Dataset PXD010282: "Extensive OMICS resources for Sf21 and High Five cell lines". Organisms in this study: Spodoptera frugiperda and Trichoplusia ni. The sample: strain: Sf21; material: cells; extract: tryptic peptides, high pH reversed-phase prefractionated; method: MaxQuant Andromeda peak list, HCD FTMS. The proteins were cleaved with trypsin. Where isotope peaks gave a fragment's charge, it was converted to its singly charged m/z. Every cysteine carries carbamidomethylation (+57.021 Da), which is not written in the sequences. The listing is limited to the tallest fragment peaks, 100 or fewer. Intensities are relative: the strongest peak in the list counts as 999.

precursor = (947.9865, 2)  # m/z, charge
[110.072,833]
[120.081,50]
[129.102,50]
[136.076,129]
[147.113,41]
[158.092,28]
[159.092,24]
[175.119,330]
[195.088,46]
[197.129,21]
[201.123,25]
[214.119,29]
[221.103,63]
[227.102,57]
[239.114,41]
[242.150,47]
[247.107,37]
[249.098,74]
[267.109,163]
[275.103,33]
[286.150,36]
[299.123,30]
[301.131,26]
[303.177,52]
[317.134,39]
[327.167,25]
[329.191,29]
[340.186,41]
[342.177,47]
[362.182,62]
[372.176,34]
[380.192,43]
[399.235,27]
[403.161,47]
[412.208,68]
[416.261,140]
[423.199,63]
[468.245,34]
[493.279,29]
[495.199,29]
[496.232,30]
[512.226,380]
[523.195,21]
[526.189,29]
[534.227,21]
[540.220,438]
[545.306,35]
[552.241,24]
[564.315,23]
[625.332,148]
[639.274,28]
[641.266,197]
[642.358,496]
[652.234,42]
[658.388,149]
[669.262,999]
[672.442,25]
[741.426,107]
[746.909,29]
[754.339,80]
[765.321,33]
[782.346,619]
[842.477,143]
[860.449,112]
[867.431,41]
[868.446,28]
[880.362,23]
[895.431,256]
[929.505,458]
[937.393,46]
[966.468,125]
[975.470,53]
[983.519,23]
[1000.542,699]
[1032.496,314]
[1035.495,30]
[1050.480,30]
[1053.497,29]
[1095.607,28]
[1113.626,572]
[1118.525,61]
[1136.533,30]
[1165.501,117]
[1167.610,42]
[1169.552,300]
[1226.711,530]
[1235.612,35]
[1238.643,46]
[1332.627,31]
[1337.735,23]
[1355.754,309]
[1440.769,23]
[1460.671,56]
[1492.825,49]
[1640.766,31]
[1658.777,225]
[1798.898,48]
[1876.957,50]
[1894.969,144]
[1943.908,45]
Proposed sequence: (-17.03)-QYQHELLASTVPEIQR, 0.99
Theoretical neutral mass: 1893.9585 Da | Cleavages seen: 14 of 15 | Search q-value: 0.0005 | Measured neutral mass: 1893.958 Da | Stretches of unproven order: Q1-Y2
Ion assignments: 110.072 [imm H]; 136.076 [imm Y]; 158.092 [y1-NH3]; 175.119 [y1]; 197.129 [internal VP]; 201.123 [internal TV]; 227.102 [internal PE]; 239.114 [internal HE-CO]; 242.150 [internal IQ]; 247.107 [a2]; 249.098 [internal HE-H2O]; 267.109 [internal HE]; 275.103 [b2]; 286.150 [y2-NH3]; 303.177 [y2]; 340.186 [internal PEI]; 362.182 [internal HEL-H2O]; 380.192 [internal HEL]; 399.235 [y3-NH3]; 403.161 [b3]; 416.261 [y3]; 468.245 [internal PEIQ]; 493.279 [internal HELL]; 512.226 [a4]; 523.195 [b4-NH3]; 540.220 [b4]; 545.306 [y4]; 625.332 [y5-NH3]; 641.266 [a5]; 642.358 [y5]; 652.234 [b5-NH3]; 669.262 [b5]; 741.426 [y6]; 746.909 [y13^2]; 765.321 [b6-NH3]; 782.346 [b6]; 842.477 [y7]; 867.431 [a7]; 895.431 [b7]; 929.505 [y8]; 966.468 [b8]; 983.519 [y9-NH3]; 1000.542 [y9]; 1035.495 [b9-H2O]; 1053.497 [b9]; 1095.607 [y10-H2O]; 1113.626 [y10]; 1136.533 [b10-H2O]; 1226.711 [y11]; 1235.612 [b11-H2O]; 1337.735 [y12-H2O]; 1355.754 [y12]; 1894.969 [prec]